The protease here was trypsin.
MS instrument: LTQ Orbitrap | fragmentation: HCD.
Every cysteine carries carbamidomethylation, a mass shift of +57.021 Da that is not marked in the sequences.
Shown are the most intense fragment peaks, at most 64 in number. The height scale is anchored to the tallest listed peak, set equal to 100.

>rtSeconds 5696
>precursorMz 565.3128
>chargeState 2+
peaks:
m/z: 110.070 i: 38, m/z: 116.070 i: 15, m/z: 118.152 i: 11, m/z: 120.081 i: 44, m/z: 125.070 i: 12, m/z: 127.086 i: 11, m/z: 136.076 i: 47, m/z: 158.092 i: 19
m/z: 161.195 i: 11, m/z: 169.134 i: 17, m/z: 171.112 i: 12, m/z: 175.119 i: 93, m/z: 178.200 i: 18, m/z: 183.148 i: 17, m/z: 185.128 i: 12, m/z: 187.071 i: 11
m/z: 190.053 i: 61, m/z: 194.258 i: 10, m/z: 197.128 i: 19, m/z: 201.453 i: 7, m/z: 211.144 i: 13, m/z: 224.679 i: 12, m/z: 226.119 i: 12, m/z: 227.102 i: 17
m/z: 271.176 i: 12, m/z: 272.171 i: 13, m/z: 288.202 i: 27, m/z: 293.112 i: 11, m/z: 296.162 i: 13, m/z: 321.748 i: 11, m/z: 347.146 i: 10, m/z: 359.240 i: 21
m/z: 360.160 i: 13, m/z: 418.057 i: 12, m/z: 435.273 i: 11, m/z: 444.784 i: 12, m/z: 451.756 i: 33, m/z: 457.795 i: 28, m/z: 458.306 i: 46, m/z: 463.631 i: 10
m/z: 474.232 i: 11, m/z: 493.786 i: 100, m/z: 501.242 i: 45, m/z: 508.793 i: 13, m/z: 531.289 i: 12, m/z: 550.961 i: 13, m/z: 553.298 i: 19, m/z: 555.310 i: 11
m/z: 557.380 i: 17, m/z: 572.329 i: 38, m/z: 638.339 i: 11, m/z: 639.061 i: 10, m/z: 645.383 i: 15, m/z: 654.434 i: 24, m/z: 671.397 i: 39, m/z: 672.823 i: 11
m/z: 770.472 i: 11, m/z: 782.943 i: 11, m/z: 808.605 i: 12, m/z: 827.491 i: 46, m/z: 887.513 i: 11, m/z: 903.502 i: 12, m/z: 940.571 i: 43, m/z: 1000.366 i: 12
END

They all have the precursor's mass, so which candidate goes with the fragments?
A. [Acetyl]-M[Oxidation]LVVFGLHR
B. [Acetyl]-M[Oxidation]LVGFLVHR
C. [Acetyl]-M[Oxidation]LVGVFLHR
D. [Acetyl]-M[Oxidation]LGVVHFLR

Option D.

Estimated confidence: confident, 99%
Assigned peaks: 110.070 = imm. H; 120.081 = imm. F; 158.092 = y1-NH3; 175.119 = y1; 190.053 = b1; 271.176 = y2-NH3; 288.202 = y2; 296.162 = b3-CH4SO; 360.160 = b3; 435.273 = y3; 555.310 = y4-NH3; 572.329 = y4; 671.397 = y5; 770.472 = y6; 827.491 = y7; 940.571 = y8